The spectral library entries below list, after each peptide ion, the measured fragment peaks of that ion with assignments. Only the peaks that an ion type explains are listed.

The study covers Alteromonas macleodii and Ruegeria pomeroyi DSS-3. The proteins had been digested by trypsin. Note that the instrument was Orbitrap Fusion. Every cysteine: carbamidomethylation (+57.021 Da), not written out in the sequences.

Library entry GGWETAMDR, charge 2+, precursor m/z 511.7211
<pre>
158.092/5 [y1-17]
159.091/100 [imm W]
173.092/3 [int. TA]
175.119/33 [y1]
216.113/3 [int. GW-28]
244.108/8 [int. GW]
247.075/2 [int. MD]
273.116/6 [y2-17]
283.120/5 [b3-18]
288.134/3 [y5-18^2+]
290.145/6 [y2]
301.129/14 [b3]
316.129/6 [int. WE]
402.175/2 [a4]
404.158/5 [y3-17]
421.186/12 [y3]
430.171/3 [b4]
446.186/3 [y7-17^2+]
475.195/2 [y4-17]
492.223/25 [y4]
575.256/2 [y5-18]
576.246/2 [y5-17]
593.270/64 [y5]
704.301/21 [y6-18]
722.311/50 [y6]
908.393/2 [y7]
</pre>
Certainty: 99%